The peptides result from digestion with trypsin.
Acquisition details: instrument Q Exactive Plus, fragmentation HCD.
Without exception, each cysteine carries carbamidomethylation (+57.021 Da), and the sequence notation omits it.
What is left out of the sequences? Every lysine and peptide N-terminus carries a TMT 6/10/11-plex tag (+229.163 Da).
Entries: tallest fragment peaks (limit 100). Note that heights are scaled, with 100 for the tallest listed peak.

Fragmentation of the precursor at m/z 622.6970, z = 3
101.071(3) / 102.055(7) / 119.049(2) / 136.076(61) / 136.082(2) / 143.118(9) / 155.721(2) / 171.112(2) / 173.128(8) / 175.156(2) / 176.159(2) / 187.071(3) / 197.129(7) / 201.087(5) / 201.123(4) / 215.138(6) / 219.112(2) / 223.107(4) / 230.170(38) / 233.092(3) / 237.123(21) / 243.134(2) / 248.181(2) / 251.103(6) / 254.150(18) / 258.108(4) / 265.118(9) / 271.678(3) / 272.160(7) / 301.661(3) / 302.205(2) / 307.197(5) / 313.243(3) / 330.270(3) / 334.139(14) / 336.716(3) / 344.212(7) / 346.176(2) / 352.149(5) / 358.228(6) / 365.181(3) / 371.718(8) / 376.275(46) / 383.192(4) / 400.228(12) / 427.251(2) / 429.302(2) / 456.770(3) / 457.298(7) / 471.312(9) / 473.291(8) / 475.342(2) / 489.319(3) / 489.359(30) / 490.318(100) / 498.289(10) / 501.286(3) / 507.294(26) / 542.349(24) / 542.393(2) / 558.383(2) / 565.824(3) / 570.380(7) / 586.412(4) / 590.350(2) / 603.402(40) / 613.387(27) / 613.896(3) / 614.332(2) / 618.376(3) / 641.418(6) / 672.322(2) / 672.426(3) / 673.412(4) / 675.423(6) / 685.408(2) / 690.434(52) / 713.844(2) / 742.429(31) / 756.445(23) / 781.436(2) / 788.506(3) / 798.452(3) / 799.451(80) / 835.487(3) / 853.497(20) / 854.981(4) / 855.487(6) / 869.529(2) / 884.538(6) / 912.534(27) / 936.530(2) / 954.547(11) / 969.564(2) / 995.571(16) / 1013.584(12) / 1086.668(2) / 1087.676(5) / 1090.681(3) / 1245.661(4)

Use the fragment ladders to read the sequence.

The precursor at m/z 622.6970, charge 3+, has a neutral mass of 1865.069 Da.

y series, C-terminal residue first, counted from water plus a proton (19.018):
y1 376.275: +357.257 = K(+229.16)
y2 490.318: +114.043 = N
y3 603.402: +113.084 = L/I
y4 690.434: +87.032 = S
y5 853.497: +163.063 = Y
y6 954.547: +101.050 = T
Step from the last y ion to MH+: 911.53 = a gap (residues unknown)

b series, N-terminal end first, starting from the mass of a proton (1.007):
b1 358.228: +357.221 = Q with the terminal +229.16
b2 471.312: +113.084 = L/I
b3 542.349: +71.037 = A
b4 613.387: +71.038 = A
b5 742.429: +129.042 = E
b6 799.451: +57.022 = G
b7 912.534: +113.083 = L/I
b8 1013.584: +101.050 = T

The matched sequence, QLAAEGITYSLNK, has a theoretical mass of 1865.066 Da. The ladders do not distinguish L from I.

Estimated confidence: confident, 99%
Identified fragments:
| m/z | ion |
|---|---|
| 376.275 | y1 |
| 490.318 | y2 |
| 603.402 | y3 |
| 302.205 | y3(2+) |
| 690.434 | y4 |
| 853.497 | y5 |
| 427.251 | y5(2+) |
| 954.547 | y6 |
| 358.228 | b1 |
| 471.312 | b2 |
| 542.349 | b3 |
| 613.387 | b4 |
| 742.429 | b5 |
| 799.451 | b6 |
| 912.534 | b7 |
| 1013.584 | b8 |
| 473.291 | y2-NH3 |
| 672.426 | y4-H2O |
| 673.412 | y4-NH3 |
| 336.716 | y4-H2O(2+) |
| 835.487 | y5-H2O |
| 936.530 | y6-H2O |
| 781.436 | b6-H2O |
| 995.571 | b8-H2O |
| 1245.661 | b10-H2O |
| 884.538 | a7 |
| 143.118 | internal GI-CO |
| 171.112 | internal GI |
| 173.128 | internal SL-CO |
| 187.071 | internal EG |
| 197.129 | internal IT-H2O |
| 201.087 | internal AE |
| 201.123 | internal SL |
| 215.138 | internal IT |
| 223.107 | internal YS-CO |
| 233.092 | internal YS-H2O |
| 237.123 | internal TY-CO |
| 251.103 | internal YS |
| 254.150 | internal GIT-H2O |
| 258.108 | internal AEG |
| 265.118 | internal TY |
| 272.160 | internal GIT |
| 334.139 | internal TYS-H2O |
| 352.149 | internal TYS |
| 101.071 | imm(Q) |
| 102.055 | imm(E) |
| 136.076 | imm(Y) |
| 230.170 | whole tag |